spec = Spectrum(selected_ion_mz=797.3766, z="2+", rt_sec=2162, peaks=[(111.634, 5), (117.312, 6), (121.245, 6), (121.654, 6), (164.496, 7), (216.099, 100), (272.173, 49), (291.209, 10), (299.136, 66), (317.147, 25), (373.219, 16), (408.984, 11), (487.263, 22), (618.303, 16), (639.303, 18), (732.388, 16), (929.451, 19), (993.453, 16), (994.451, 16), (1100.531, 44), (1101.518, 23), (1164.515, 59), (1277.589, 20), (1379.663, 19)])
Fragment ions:
mz,ion
272.173,y2
373.219,y3
487.263,y4
618.303,y5
993.453,y8
1164.515,y10
1277.589,y11
639.303,y11 2+
216.099,b2
317.147,b3
929.451,y8-CH4SO
299.136,b3-H2O
994.451,y8 iso1
Peptide call: SQTLGNDM[+15.9949]LMNTPR, probability 98%
Modified residues: oxidation on M8
Molecular formula: C63H108N20O24S2
Precursor mass error: +6.3 ppm
Bonds covered: 8 of 13
Protein match: TIMELESS-interacting protein (TIPIN, Q9BVW5)
Protein positions: 222-235
Protein's organism: Homo sapiens
Order not fixed by the main ion series: S1-Q2, G5-N6, D7-L9, P13-R14

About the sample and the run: The sample under study is from Homo sapiens. Peptide fragmentation: HCD.